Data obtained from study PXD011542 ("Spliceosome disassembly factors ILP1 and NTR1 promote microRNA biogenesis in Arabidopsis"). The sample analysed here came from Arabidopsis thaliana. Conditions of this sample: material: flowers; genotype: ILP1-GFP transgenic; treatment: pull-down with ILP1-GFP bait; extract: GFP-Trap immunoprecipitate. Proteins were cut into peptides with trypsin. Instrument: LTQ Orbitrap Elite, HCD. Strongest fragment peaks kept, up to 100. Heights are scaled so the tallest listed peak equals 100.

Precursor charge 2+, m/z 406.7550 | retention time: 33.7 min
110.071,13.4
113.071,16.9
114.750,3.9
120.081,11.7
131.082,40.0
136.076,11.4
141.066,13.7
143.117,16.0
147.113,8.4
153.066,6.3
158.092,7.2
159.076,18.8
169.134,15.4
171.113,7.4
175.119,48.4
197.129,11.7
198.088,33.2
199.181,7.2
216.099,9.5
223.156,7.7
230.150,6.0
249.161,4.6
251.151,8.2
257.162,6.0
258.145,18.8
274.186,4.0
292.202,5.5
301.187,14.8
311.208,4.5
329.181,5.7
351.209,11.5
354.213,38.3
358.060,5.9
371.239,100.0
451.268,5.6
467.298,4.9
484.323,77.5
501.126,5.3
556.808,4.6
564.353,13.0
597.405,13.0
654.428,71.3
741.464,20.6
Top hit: ASGLLPVR (prob. 90%)
Modified residues: none | Monoisotopic mass: 811.4916 Da | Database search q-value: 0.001 | Measured neutral mass: 811.495 Da | Order not fixed by the main ion series: none
Ions assigned: 175.12 y1, 274.19 y2, 371.24 y3, 484.32 y4, 597.41 y5, 654.43 y6, 741.46 y7, 159.08 b2, 216.10 b3, 329.18 b4, 158.09 y1-17, 257.16 y2-17, 354.21 y3-17, 467.30 y4-17, 141.07 b2-18, 198.09 b3-18, 131.08 a2, 301.19 a4, 143.12 GL-28 internal, 169.13 PV-28 internal, 171.11 GL internal, 197.13 PV internal, 258.15 SGL internal